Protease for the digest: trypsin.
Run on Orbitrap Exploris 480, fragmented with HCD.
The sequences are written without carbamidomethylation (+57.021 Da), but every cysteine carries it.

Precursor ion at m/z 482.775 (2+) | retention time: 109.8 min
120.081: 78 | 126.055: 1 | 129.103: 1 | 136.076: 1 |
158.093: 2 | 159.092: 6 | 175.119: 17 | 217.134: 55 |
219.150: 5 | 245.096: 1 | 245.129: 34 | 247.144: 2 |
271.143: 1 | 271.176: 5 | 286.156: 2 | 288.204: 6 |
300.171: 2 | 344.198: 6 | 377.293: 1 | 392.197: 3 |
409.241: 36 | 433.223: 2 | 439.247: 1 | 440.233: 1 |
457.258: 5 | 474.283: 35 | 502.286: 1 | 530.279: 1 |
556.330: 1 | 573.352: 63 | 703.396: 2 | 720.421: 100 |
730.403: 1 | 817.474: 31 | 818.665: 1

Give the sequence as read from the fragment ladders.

In neutral form, the 2+ precursor at m/z 482.775 has a mass of 963.535 Da.

We read the y series from the C-terminus, starting from water plus a proton (19.018):
y1 175.119: +156.101 = R
y2 288.204: +113.085 = L/I
y3 474.283: +186.079 = W
y4 573.352: +99.069 = V
y5 720.421: +147.069 = F
y6 817.474: +97.053 = P
From the last y ion to the whole peptide (MH+): 147.07 = F

Take a proton (1.007) as the start and read the b series from the N-terminus:
b2 245.129: +244.122 = a gap, perhaps F + P, or L/I + M
b3 392.197: +147.068 = F

Matched to FPFVWLR, 963.533 Da calc. The ladders do not distinguish L from I.

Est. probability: 99%
Interpreted peaks: 120.081 -> F immonium, 158.093 -> y1-NH3, 159.092 -> W immonium, 175.119 -> y1, 217.134 -> a2, 219.150 -> internal-FV-CO, 245.129 -> b2, 247.144 -> internal-FV, 271.176 -> y2-NH3, 286.156 -> internal-VW, 288.204 -> y2, 300.171 -> internal-WL, 344.198 -> internal-PFV, 392.197 -> b3, 409.241 -> y6^2, 433.223 -> internal-FVW, 457.258 -> y3-NH3, 474.283 -> y3, 530.279 -> internal-PFVW, 556.330 -> y4-NH3, 573.352 -> y4, 703.396 -> y5-NH3, 720.421 -> y5, 817.474 -> y6